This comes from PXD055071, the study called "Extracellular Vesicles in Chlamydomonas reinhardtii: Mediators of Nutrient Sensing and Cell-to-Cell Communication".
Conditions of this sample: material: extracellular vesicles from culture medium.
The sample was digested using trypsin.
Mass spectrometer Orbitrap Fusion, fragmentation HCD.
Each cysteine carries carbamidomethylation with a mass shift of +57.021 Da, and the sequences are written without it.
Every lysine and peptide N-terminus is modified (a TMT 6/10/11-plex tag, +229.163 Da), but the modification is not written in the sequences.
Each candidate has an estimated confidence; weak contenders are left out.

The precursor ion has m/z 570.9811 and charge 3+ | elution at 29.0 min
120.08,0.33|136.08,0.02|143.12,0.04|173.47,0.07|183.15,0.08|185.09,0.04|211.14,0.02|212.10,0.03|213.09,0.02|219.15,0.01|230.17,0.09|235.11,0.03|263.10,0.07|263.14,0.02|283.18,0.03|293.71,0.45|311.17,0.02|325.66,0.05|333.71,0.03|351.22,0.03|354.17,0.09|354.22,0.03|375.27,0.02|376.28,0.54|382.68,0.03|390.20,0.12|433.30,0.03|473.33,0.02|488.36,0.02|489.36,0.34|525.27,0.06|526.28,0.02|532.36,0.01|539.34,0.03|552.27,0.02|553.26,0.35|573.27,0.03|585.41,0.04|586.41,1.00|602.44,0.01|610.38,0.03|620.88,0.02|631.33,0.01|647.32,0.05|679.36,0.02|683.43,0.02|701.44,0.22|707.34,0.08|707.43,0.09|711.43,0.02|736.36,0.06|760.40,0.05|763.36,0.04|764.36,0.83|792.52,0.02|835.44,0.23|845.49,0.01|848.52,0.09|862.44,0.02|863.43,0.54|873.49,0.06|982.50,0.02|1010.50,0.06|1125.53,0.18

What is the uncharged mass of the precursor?
Neutral mass: 1709.921 Da; formula: (m/z − 1.00728) × 3.

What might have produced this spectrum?
1) CYPGGVFDPLK, 99%

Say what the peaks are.
ion	m/z
imm(F)	120.08
imm(Y)	136.08
PL-CO internal	183.15
DP-CO internal	185.09
PL internal	211.14
PGG internal	212.10
DP internal	213.09
whole tag	230.17
FD-CO internal	235.11
FD internal	263.10
y3++	293.71
PGGV internal	311.17
y4++	351.22
y1	376.28
b1	390.20
y2	489.36
a2	525.27
b2	553.26
PGGVFD internal	573.27
y3	586.41
y4-H2O	683.43
y4	701.44
b4	707.34
a5	736.36
b5	764.36
a6	835.44
y5	848.52
b6	863.43
a7	982.50
b7	1010.50
b8	1125.53

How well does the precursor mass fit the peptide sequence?
Calc. m/z 570.9812, error -0.1 ppm.

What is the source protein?
Chlorophyll a-b binding protein CP29 (Lhcb4, Q93WD2), residues 212 to 222.

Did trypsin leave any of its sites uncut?
No missed cleavages.

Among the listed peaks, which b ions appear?
b1, b2, b4, b5, b6, b7 and b8.